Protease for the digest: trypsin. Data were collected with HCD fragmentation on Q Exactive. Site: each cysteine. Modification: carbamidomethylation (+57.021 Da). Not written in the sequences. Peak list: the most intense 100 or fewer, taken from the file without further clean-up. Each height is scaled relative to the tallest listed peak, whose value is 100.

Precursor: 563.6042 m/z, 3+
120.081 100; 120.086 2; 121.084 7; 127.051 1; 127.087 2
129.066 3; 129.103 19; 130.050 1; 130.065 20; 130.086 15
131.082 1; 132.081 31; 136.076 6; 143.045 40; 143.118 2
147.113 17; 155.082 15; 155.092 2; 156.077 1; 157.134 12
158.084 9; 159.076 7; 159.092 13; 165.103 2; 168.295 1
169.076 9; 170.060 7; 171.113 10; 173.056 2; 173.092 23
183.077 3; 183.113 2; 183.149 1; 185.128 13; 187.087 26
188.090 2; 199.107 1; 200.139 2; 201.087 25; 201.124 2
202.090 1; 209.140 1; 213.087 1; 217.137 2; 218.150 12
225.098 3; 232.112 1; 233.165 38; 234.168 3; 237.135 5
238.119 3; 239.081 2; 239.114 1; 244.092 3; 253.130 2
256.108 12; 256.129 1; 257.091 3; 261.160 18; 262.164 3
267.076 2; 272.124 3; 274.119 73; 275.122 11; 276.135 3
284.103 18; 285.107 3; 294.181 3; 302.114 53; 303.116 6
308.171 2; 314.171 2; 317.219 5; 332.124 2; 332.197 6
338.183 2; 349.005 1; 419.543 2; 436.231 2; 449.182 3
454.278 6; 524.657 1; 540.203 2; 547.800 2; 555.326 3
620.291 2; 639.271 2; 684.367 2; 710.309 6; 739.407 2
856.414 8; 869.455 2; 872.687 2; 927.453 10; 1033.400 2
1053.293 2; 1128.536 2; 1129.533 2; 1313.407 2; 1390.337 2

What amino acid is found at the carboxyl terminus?
Lysine (K)

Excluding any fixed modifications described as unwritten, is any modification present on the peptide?
No, none to report.

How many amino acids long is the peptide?
Peptide length = 15 residues.

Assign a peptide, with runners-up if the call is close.
DWFLAEAGDETHVAK 0.98

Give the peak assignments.
m/z 120.081: imm. F
m/z 121.084: imm. F isotope
m/z 129.066: int. AG
m/z 129.103: y1-H2O
m/z 130.086: y1-NH3
m/z 143.118: int. VA-CO
m/z 147.113: y1
m/z 157.134: int. LA-CO
m/z 159.092: imm. W
m/z 171.113: int. VA
m/z 173.056: int. GD
m/z 173.092: int. AE-CO
m/z 183.077: int. AE-H2O
m/z 185.128: int. LA
m/z 200.139: y2-H2O
m/z 201.087: int. AE
m/z 201.124: y2-NH3
m/z 202.090: int. AE isotope
m/z 209.140: int. HV-CO
m/z 218.150: y2
m/z 233.165: int. FL-CO
m/z 234.168: int. FL-CO isotope
m/z 237.135: int. HV
m/z 239.114: int. TH
m/z 244.092: int. AGD
m/z 261.160: int. FL
m/z 262.164: int. FL isotope
m/z 272.124: int. AEA
m/z 274.119: a2
m/z 275.122: a2 isotope
m/z 284.103: b2-H2O
m/z 285.107: b2-H2O isotope
m/z 302.114: b2
m/z 303.116: b2 isotope
m/z 308.171: int. HVA
m/z 314.171: int. LAE
m/z 317.219: y3
m/z 332.197: int. FLA
m/z 338.183: int. THV
m/z 449.182: b3
m/z 454.278: y4
m/z 555.326: y5
m/z 684.367: y6
m/z 856.414: y8
m/z 927.453: y9

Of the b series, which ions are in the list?
b2 and b3.

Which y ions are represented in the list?
y1, y2, y3, y4, y5, y6, y8 and y9.